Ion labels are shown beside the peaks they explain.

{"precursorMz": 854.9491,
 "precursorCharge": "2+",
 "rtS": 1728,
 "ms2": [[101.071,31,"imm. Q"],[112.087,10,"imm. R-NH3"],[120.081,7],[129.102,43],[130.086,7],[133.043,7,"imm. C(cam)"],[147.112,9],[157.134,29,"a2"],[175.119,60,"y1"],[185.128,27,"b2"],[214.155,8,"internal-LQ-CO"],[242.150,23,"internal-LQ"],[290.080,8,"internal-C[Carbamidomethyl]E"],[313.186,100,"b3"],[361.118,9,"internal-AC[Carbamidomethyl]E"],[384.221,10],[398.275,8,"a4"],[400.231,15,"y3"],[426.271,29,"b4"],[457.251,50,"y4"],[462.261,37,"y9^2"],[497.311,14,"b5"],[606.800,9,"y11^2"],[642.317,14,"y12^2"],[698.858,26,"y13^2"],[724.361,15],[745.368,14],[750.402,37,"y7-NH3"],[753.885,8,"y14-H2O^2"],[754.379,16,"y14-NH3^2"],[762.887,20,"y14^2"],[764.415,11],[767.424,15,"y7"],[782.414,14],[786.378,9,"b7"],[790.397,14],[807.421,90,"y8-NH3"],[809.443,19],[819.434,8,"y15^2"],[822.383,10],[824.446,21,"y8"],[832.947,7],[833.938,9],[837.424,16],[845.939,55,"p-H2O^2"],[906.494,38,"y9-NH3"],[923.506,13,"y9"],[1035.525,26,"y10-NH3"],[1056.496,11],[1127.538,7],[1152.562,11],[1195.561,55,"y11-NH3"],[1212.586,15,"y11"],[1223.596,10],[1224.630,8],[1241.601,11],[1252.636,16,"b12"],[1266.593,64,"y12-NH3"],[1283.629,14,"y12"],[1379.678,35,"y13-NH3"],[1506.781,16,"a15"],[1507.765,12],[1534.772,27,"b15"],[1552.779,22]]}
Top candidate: ALQLAC[Carbamidomethyl]EVGPGRGPQR (confident, 99%)
Chemical formula: C71H121N25O22S
Calculated mass: 1707.8839 Da
Mass error: -0.1 ppm
Explained intensity: 79%
Backbone bonds with an ion: 11 of 15
Order taken from the database: C6-E7, P10-R12, P14-Q15

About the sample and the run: The sample: run type: standard. Fragmentation: HCD. Origin: chemical peptide synthesis.